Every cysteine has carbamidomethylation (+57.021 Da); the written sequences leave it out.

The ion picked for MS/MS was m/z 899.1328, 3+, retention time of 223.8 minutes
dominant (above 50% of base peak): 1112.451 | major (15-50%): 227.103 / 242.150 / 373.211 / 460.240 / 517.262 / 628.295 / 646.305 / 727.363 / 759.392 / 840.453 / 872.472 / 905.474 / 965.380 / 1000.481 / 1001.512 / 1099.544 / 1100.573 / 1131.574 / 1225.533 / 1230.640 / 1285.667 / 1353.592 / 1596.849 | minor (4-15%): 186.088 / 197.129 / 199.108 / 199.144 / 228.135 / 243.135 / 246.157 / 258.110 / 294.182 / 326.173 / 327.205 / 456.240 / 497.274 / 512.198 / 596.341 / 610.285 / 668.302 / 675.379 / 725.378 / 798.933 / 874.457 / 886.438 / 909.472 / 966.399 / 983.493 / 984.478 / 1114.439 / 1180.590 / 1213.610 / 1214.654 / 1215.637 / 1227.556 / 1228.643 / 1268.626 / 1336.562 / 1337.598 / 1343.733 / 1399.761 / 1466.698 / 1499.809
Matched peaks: {"y3": 373.21, "y4": 460.24, "y5": 517.26, "y6": 646.31, "y7": 759.39, "y8": 872.47, "y9": 1001.51, "y10": 1100.57, "y11": 1228.64, "y12": 1285.67, "y14": 1499.81, "y15": 1596.85, "y15^2": 798.93, "b2": 199.14, "b3": 327.21, "b4": 456.24, "b6": 628.30, "b7": 727.36, "b8": 840.45, "b9": 1000.48, "b10": 1099.54, "y9-H2O": 983.49, "y9-NH3": 984.48, "y12-NH3": 1268.63, "b6-H2O": 610.29, "internal GQ": 186.09, "internal VP": 197.13, "internal PT": 199.11, "internal PE": 227.10, "internal VQ": 228.14, "internal EI": 243.14, "internal QE": 258.11, "internal PTIGQ": 497.27, "internal PTIGQV": 596.34}
Peptide call: VVQEGDVLCVPTIGQVEILEGSPEK (confidence 0.99)
Theoretical neutral mass: 2694.3786 Da
Share of listed intensity explained: 52%
Bond coverage: 19 of 24
Organism: Homo sapiens
Residues the ladder does not order: G5-D6, T12-I13, P23-K25

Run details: The sample under study is from Homo sapiens. Recorded for this sample: material: high-grade serous ovarian tumour tissue; clinical group: high-grade serous ovarian cancer. Proteins were subjected to digestion with trypsin. Fragmented using HCD.